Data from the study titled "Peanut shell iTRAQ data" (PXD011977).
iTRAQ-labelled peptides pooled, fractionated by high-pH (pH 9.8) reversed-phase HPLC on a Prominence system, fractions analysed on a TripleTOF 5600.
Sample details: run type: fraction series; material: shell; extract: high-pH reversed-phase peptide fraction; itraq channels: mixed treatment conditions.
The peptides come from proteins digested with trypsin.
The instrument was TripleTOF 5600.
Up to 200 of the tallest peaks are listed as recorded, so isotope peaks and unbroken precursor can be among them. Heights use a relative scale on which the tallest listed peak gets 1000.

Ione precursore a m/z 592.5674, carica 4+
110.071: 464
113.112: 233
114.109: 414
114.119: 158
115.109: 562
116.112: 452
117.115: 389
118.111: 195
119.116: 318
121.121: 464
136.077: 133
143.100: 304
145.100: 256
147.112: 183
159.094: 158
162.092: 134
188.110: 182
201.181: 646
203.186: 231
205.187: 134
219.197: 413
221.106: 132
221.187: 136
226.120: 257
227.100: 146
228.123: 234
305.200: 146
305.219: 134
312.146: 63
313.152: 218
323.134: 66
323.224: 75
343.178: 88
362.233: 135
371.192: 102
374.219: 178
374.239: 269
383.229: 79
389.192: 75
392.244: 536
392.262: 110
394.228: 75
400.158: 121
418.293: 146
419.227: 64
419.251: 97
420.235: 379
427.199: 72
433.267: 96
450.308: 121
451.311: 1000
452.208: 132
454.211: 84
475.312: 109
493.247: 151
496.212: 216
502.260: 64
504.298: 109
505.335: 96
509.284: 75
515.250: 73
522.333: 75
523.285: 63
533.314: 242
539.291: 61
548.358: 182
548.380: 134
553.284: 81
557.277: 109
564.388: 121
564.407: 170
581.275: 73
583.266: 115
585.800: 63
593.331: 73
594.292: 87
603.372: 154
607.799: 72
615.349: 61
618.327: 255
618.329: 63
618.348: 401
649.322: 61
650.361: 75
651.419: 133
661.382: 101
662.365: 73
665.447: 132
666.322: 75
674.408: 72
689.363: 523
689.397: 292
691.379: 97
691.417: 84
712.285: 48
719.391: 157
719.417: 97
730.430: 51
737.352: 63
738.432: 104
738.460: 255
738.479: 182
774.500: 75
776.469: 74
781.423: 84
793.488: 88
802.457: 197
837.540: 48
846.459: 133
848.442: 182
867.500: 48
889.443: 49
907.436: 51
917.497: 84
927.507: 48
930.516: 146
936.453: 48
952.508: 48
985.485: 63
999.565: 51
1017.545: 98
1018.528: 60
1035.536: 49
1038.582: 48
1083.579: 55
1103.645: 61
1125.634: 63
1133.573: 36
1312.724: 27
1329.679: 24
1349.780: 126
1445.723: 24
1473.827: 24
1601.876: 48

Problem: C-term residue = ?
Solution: K (lysine).

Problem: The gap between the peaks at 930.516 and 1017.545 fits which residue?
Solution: Observed difference: 87.029. Matching residue: serine (S). Residue mass: 87.032.

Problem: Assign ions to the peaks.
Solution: 451.311: y1 +K[+304.2054]; 564.407: y2 +L; 651.419: y3 +S; 738.460: y4 +S; 837.540: y5 +V; 1038.582: y7 +NS; 1125.634: y8 +S; 719.391: y11++ +SPQ; 392.244: b1 +[+304.2054]-S; 618.348: b3 +PE; 689.363: b4 +A; 802.457: b5 +L; 930.516: b6 +Q; 1017.545: b7 +S; 1329.679: b10 +PQS; 661.382: a4; 313.152: internal-QSP; 113.112: reporter ion; 114.109: reporter ion; 114.119: reporter ion; 115.109: reporter ion; 116.112: reporter ion; 117.115: reporter ion; 118.111: reporter ion; 119.116: reporter ion; 121.121: reporter ion

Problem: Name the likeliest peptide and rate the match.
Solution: [+304.2054]-SPEALQSPQSNSVSSLK[+304.2054], probability 0.99

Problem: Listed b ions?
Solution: b1, b3, b4, b5, b6, b7 and b10.

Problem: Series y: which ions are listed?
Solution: y1, y2, y3, y4, y5, y7, y8 and y11.

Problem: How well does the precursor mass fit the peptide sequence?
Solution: The m/z calculates to 592.5798, so the error is -21.0 ppm.